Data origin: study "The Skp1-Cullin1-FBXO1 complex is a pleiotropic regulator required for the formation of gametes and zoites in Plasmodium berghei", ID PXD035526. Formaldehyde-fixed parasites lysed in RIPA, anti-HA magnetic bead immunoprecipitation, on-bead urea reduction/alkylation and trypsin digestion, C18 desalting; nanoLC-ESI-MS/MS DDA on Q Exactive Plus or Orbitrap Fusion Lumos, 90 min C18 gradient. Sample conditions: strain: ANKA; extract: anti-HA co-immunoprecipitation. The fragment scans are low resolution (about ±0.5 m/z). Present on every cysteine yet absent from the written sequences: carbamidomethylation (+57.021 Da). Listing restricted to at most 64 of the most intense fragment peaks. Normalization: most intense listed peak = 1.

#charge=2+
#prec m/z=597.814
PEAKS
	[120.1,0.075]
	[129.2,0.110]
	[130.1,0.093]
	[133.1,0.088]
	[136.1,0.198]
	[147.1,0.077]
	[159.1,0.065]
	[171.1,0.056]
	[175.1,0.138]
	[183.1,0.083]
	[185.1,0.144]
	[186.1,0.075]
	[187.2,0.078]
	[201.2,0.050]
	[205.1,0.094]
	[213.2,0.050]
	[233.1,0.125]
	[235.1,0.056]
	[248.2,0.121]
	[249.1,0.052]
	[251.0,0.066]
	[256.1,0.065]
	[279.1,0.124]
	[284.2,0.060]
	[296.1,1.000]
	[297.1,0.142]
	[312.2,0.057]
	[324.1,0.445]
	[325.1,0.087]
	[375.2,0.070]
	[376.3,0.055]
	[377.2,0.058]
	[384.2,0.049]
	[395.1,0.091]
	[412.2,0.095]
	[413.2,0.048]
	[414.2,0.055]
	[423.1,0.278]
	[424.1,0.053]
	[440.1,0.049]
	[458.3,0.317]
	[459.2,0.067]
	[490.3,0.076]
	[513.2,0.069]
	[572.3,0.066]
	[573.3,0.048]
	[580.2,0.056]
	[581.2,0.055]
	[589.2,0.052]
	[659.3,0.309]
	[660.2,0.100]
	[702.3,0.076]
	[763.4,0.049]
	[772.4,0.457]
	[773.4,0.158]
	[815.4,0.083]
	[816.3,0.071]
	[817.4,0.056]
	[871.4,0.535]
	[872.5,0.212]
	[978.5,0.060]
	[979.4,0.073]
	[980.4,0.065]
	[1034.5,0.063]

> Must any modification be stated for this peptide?
No, there is none to report.

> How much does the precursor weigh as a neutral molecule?
1193.613 Da, which is the difference m/z − 1.00728 multiplied by 2.

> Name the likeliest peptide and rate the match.
1) CYVISNPITK (very strong, 99%)

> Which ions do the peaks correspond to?
m/z 296.1: a2
m/z 871.4: y8
m/z 772.4: y7
m/z 324.1: b2
m/z 458.3: y4
m/z 659.3: y6
m/z 423.1: b3
m/z 872.5: y8 isotope
m/z 136.1: imm Y
m/z 773.4: y7 isotope
m/z 248.2: y2
m/z 660.2: y6 isotope
m/z 395.1: a3
m/z 133.1: a1
m/z 147.1: y1
m/z 459.2: y4 isotope
m/z 572.3: y5
m/z 1034.5: y9
m/z 424.1: b3 isotope

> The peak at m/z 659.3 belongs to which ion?
The peak at m/z 659.3 is y6: the last 6 residues (SNPITK), charge 1+.